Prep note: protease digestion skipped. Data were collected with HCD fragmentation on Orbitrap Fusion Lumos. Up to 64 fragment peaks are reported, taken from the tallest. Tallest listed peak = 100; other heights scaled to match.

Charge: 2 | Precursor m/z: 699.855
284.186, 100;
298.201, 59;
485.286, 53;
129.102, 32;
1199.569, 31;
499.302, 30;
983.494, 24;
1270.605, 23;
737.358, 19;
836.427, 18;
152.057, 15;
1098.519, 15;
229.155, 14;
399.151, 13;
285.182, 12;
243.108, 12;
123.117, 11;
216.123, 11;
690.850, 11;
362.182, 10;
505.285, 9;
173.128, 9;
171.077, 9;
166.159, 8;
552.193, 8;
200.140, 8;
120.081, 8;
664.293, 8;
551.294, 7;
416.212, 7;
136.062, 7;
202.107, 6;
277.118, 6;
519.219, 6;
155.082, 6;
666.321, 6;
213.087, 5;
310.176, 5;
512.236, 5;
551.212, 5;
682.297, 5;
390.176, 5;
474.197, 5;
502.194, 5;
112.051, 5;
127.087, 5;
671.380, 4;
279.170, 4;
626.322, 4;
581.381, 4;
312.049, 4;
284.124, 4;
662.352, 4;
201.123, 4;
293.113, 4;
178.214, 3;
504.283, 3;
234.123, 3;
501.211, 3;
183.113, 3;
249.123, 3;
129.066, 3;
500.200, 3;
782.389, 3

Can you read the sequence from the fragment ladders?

The uncharged mass of the precursor at m/z 699.855 (2+) is 1397.695 Da.

y series from the C-terminal end, starting value H2O + H+ (19.018):
y(n) 551.294: +532.276 = unidentified residues
y(n) 666.321: +115.027 = D
y(n) 737.358: +71.037 = A
y(n) 836.427: +99.069 = V
y(n) 983.494: +147.067 = F
y(n) 1098.519: +115.025 = D
y(n) 1199.569: +101.050 = T
y(n) 1270.605: +71.036 = A
From the last y ion to the intact peptide (MH+): 128.10 = K

b ions read from the N-terminal end; the starting point is a proton (1.007):
b2 200.140: +199.133 = possibly A + K (order not shown)
b4 416.212: +216.072 = possibly D + T, or E + S (order not shown)
b6 662.352: +246.140 = possibly F + V (order not shown)

That gives KATDFVAD[532.276 Da]; these steps do not settle the rest.

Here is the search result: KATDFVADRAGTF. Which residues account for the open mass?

532.276: RAGTF, 532.276 by calculation
Calculated mass 1397.694 Da; observed 1397.695 Da.

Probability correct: 0.99
Fragment annotation:
  551.29 y5
  666.32 y6
  737.36 y7
  836.43 y8
  983.49 y9
  1098.52 y10
  1199.57 y11
  1270.61 y12
  200.14 b2
  416.21 b4
  662.35 b6
  249.12 y2-H2O
  183.11 b2-NH3
  690.85 p-H2O++
  120.08 immonium F